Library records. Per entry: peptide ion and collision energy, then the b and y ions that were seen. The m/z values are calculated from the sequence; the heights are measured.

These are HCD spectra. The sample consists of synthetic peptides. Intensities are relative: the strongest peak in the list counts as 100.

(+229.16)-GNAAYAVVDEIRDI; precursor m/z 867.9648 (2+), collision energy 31
287.1917/21 (b1)
401.2346/21 (b2)
403.2299/12 (y3)
472.2717/26 (b3)
516.3140/83 (y4)
543.3088/38 (b4)
645.3566/100 (y5)
706.3721/31 (b5)
744.9041/50 (b12++)
760.3835/12 (y6)
777.4092/33 (b6)
802.4175/95 (b13++)
876.4777/43 (b7)
958.5204/14 (y8)
975.5461/21 (b8)
1029.5575/19 (y9)
1090.5730/76 (b9)
1192.6208/17 (y10)
1219.6156/36 (b10)
1263.6580/12 (y11)
1334.6951/7 (y12)

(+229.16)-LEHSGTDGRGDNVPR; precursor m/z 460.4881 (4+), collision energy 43
175.1190/19 (y1)
186.1237/2 (y3++)
272.1717/26 (y2)
305.1815/19 (b3++)
343.2543/40 (b1)
348.6975/6 (b4++)
371.2401/5 (y3)
377.2083/3 (b5++)
407.2199/1 (y7++)
427.7321/1 (b6++)
435.7307/48 (y8++)
472.2969/100 (b2)
485.2831/26 (y4)
493.2441/5 (y9++)
543.7679/2 (y10++)
572.2787/12 (y11++)
600.3100/3 (y5)
609.3558/4 (b3)
615.7947/14 (y12++)
657.3315/12 (y6)
677.8311/1 (b11++)
734.8525/1 (b12++)
969.4839/1 (b7)

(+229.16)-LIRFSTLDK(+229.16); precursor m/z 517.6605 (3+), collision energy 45
306.7234/21 (b3++)
343.2543/87 (b1)
376.2757/100 (y1)
380.2576/3 (b4++)
423.7736/4 (b5++)
456.3383/48 (b2)
474.2974/7 (b6++)
491.3027/69 (y2)
530.8395/5 (b7++)
548.3217/3 (y7++)
588.3529/24 (b8++)
604.3867/31 (y3)
604.8636/4 (y8++)
612.4395/3 (b3)
705.4344/15 (y4)
792.4664/15 (y5)
846.5399/1 (b5)
939.5349/10 (y6)
947.5876/6 (b6)
1060.6716/1 (b7)
1175.6986/6 (b8)

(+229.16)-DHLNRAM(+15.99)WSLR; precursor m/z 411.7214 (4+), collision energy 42
175.1190/50 (y1)
241.6317/13 (b2++)
288.2030/14 (y2)
289.1662/9 (b5+++)
298.1737/2 (b3++)
312.8453/2 (b6+++)
345.1971/100 (b1)
355.1952/7 (b4++)
375.2350/30 (y3)
433.2457/11 (b5++)
468.7643/4 (b6++)
482.2561/41 (b2)
525.2691/1 (y8++)
542.2820/2 (b7++)
561.3143/9 (y4)
595.3401/4 (b3)
709.3831/2 (b4)

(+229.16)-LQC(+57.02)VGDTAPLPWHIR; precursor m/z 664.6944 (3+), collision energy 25
175.1190/3 (y1)
288.2030/3 (y2)
343.2543/1 (b1)
354.7007/27 (y5++)
411.2427/1 (y6++)
425.2619/3 (y3)
459.7690/37 (y7++)
471.3128/6 (b2)
495.2876/7 (y8++)
545.8115/3 (y9++)
603.3250/1 (y10++)
611.3412/3 (y4)
631.3435/17 (b3)
631.8356/2 (y11++)
708.3940/52 (y5)
730.4119/24 (b4)
787.4333/8 (b5)
821.4781/5 (y6)
852.9401/2 (b13++)
902.4603/15 (b6)
909.4821/2 (b14++)
918.5308/100 (y7)
989.5679/7 (y8)
1003.5080/10 (b7)
1074.5452/35 (b8)
1090.6156/3 (y9)
1205.6426/1 (y10)
1262.6641/4 (y11)
1284.6819/5 (b10)

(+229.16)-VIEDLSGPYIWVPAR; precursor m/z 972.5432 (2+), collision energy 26
175.1190/17 (y1)
246.1561/2 (y2)
329.2386/65 (b1)
343.2088/61 (y3)
442.2773/10 (y4)
442.3227/31 (b2)
571.3653/28 (b3)
628.3566/25 (y5)
686.3922/100 (b4)
741.4406/6 (y6)
751.8856/11 (y13++)
799.4763/34 (b5)
886.5083/30 (b6)
943.5298/22 (b7)
1001.5567/16 (y8)
1058.5781/32 (y9)
1145.6102/40 (y10)
1203.6459/9 (b9)
1258.6942/73 (y11)
1316.7300/24 (b10)
1373.7212/25 (y12)
1502.7638/44 (y13)
1601.8777/35 (b12)
1615.8479/40 (y14)
1769.9675/3 (b14)

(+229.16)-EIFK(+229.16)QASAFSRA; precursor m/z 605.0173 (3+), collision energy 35
333.1881/11 (y3)
359.2128/68 (b1)
472.2969/39 (b2)
480.2565/7 (y4)
488.8152/61 (b4++)
551.2936/17 (y5)
552.8445/56 (b5++)
588.3631/50 (b6++)
597.8433/24 (y9++)
619.3653/17 (b3)
631.8791/69 (b7++)
638.3256/39 (y6)
667.3976/100 (b8++)
671.3774/50 (y10++)
709.3628/31 (y7)
727.9195/77 (y11++)
740.9318/55 (b9++)
784.4479/39 (b10++)
837.4213/21 (y8)